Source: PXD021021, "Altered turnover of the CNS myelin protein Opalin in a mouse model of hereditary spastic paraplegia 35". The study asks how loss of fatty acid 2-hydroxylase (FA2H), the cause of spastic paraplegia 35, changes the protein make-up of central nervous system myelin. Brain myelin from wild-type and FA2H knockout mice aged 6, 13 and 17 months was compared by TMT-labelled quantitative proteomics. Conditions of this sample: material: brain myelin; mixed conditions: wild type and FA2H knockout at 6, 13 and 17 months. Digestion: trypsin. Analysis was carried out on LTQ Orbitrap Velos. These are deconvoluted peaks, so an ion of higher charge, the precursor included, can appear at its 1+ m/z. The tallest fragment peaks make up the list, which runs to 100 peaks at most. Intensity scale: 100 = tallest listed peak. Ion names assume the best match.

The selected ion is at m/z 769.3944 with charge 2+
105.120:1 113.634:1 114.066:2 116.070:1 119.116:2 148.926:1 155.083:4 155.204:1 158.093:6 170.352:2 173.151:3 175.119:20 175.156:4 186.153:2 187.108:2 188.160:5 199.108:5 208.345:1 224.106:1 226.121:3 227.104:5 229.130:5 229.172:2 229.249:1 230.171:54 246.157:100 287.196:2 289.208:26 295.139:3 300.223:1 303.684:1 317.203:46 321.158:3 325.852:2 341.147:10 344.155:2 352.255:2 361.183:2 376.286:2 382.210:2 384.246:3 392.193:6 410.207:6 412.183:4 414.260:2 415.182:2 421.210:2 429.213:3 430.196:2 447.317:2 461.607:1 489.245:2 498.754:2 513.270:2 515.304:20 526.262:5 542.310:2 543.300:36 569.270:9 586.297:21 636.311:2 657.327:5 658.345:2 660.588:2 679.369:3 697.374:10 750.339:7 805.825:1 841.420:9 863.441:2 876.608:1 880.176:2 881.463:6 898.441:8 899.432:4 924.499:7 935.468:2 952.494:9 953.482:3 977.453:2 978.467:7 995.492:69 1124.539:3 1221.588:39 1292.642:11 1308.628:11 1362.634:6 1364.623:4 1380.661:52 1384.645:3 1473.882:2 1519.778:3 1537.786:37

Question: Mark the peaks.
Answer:
int(PG)	155.083
y1-NH3	158.093
y1	175.119
int(PE-CO)	199.108
int(APG)	226.121
int(PE)	227.104
y2-NH3	229.130
whole tag	230.171
y2	246.157
a1	289.208
b1	317.203
int(PGAD)	341.147
y3-NH3	344.155
y3	361.183
int(PGPSA)	410.207
int(PGADA)	412.183
b2	414.260
y9^2	421.210
y5	489.245
a3	515.304
b3	543.300
y6-NH3	569.270
y6	586.297
y7	657.327
b5-H2O	679.369
b5	697.374
y9	841.420
b7-H2O	863.441
b7	881.463
y10	898.441
a8	924.499
b8	952.494
y11-NH3	978.467
y11	995.492
y12	1124.539
y13	1221.588
b12	1292.642
prec	1537.786

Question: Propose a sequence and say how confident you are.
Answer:
* (tmt)-SPEPGPSAPGADAR, 0.99

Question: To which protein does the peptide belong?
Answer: Ceramide kinase (Cerk, Q8K4Q7), residues 37 to 50.

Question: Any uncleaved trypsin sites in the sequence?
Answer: No.